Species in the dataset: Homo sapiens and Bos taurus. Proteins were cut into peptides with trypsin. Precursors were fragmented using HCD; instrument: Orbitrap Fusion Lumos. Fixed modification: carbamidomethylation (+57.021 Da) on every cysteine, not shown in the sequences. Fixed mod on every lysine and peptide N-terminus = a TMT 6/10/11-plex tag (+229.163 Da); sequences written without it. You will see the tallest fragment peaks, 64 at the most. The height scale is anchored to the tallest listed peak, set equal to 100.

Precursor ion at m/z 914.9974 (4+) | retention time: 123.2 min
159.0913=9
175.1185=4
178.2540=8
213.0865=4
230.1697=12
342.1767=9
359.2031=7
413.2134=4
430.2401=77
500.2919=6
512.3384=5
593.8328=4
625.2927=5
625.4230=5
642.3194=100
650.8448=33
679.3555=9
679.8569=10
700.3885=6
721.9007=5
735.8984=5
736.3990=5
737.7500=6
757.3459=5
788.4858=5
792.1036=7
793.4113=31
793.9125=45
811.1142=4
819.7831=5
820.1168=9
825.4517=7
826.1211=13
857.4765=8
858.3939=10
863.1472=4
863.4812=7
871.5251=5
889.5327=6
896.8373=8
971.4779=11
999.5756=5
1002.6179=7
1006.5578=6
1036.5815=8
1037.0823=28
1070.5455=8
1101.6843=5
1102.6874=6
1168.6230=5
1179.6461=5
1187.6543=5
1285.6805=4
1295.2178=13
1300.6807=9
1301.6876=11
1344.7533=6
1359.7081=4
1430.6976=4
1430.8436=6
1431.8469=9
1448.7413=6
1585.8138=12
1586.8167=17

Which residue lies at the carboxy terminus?
R, arginine.

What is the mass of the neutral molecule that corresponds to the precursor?
(m/z − 1.00728) × 4 = 3655.960 Da.

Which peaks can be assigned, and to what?
y1 +R = 175.1185, y3 +PS = 359.2031, y4 +A = 430.2401, y6 +PD = 642.3194, y7 +D = 757.3459, y8 +T = 858.3939, y9 +L = 971.4779, y10 +V = 1070.5455, y17++ = 1036.5815, b7 = 999.5756, b7++ = 500.2919, b9 +WD = 1300.6807, b9++ = 650.8448, b10++ +G = 679.3555, b11++ +L = 735.8984, b12 +D = 1585.8138, b12++ = 793.4113, b18+++ = 825.4517, b19+++ +L = 863.1472, y3-NH3 = 342.1767, y4-NH3 = 413.2134, y6-NH3 = 625.2927, b8-NH3 = 1168.6230, int DP = 213.0865, int PGK = 512.3384, int PGKL = 625.4230, int PGKLY = 788.4858, int PGKLYT = 889.5327, Imm-W = 159.0913, intact tag = 230.1697, b10++ 13C = 679.8569, b11++ 13C = 736.3990, b12++ 13C = 793.9125, b19+++ 13C = 863.4812, b9 13C = 1301.6876, b12 13C = 1586.8167

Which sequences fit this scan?
NRPTSITWDGLDPGKLYTLVLTDPDAPSR
Chance of being right: 99%

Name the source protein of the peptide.
Phosphatidylethanolamine-binding protein 1 (PEBP1, P13696, Bos taurus), residues 48 to 76.

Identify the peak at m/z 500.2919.
The peak at m/z 500.2919 is the ion b7++, which here means the first 7 residues (NRPTSIT), charge 2+.